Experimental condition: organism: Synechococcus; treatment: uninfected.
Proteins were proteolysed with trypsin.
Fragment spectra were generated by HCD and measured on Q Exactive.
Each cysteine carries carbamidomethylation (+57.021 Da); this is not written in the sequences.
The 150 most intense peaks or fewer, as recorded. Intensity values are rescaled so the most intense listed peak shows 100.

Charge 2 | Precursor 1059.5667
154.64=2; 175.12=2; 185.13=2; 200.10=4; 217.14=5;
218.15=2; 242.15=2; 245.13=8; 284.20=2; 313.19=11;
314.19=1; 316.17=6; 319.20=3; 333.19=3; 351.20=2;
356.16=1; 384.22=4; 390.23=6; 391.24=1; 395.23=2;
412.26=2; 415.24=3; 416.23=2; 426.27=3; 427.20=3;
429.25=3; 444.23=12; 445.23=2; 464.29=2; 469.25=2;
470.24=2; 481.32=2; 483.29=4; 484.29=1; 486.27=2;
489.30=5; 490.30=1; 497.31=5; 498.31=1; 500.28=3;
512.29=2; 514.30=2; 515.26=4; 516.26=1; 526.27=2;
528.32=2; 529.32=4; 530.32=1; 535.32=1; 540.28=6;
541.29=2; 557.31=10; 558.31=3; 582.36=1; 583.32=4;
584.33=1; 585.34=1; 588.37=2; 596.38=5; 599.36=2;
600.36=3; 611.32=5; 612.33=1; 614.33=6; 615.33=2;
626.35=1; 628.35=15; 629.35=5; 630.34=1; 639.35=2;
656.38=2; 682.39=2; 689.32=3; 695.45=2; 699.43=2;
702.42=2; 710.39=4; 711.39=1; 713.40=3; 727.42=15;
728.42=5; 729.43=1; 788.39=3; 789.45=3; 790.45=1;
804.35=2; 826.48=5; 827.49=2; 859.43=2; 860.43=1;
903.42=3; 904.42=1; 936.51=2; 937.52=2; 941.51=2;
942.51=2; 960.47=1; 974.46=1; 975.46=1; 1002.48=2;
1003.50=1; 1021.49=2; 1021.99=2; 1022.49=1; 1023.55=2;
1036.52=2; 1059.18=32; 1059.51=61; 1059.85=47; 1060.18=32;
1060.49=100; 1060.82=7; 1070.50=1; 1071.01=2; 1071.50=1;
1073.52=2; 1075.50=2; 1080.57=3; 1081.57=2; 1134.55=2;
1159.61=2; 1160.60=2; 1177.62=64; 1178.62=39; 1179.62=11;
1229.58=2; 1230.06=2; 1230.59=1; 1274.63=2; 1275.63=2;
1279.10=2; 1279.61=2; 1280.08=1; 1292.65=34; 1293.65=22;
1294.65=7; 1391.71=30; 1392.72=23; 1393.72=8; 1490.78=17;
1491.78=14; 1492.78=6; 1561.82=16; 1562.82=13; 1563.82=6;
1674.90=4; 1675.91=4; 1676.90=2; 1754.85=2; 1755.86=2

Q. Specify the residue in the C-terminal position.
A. K (lysine).

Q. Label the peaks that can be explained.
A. {"218.15": "y2", "319.20": "y3", "390.23": "y4", "489.30": "y5", "588.37": "y6", "702.42": "y7", "789.45": "y8", "936.51": "y9", "1023.55": "y10", "1080.57": "y11", "1177.62": "y12", "1292.65": "y13", "1391.71": "y14", "1490.78": "y15", "1561.82": "y16", "1674.90": "y17", "245.13": "b2", "316.17": "b3", "444.23": "b4", "557.31": "b5", "628.35": "b6", "727.42": "b7", "826.48": "b8", "941.51": "b9", "1159.61": "y12-18", "1160.60": "y12-17", "1274.63": "y13-18", "427.20": "b4-17", "540.28": "b5-17", "611.32": "b6-17", "710.39": "b7-17", "217.14": "a2", "416.23": "a4", "529.32": "a5", "600.36": "a6", "185.13": "int(LA)", "200.10": "int(AQ)", "242.15": "int(QL)", "284.20": "int(LAV)", "313.19": "int(LAQ)", "384.22": "int(AQLA)", "412.26": "int(QLAV)", "426.27": "int(LAQL)", "314.19": "int(LAQ) iso1", "391.24": "y4 iso1", "445.23": "b4 iso1", "490.30": "y5 iso1", "530.32": "a5 iso1", "541.29": "b5-17 iso1", "558.31": "b5 iso1", "612.33": "b6-17 iso1", "629.35": "b6 iso1", "711.39": "b7-17 iso1", "728.42": "b7 iso1", "729.43": "b7 iso2", "790.45": "y8 iso1", "827.49": "b8 iso1", "937.52": "y9 iso1", "1081.57": "y11 iso1", "1178.62": "y12 iso1", "1179.62": "y12 iso2", "1275.63": "y13-18 iso1", "1293.65": "y13 iso1", "1294.65": "y13 iso2", "1392.72": "y14 iso1", "1393.72": "y14 iso2", "1491.78": "y15 iso1", "1492.78": "y15 iso2", "1562.82": "y16 iso1", "1563.82": "y16 iso2", "1675.91": "y17 iso1", "1676.90": "y17 iso2"}

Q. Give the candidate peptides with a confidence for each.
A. MLAQLAVVDPGSFSNVVATAK
Confidence: almost certain, 99%
Alternatives: none

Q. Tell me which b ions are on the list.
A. b2, b3, b4, b5, b6, b7, b8 and b9.

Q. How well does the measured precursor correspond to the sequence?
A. The error is -0.1 ppm relative to the theoretical m/z of 1059.5668.

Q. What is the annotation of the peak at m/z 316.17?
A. For m/z 316.17, the assignment is b3: the first 3 residues (MLA), charge 1+.

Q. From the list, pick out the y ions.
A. y2, y3, y4, y5, y6, y7, y8, y9, y10, y11, y12, y13, y14, y15, y16 and y17.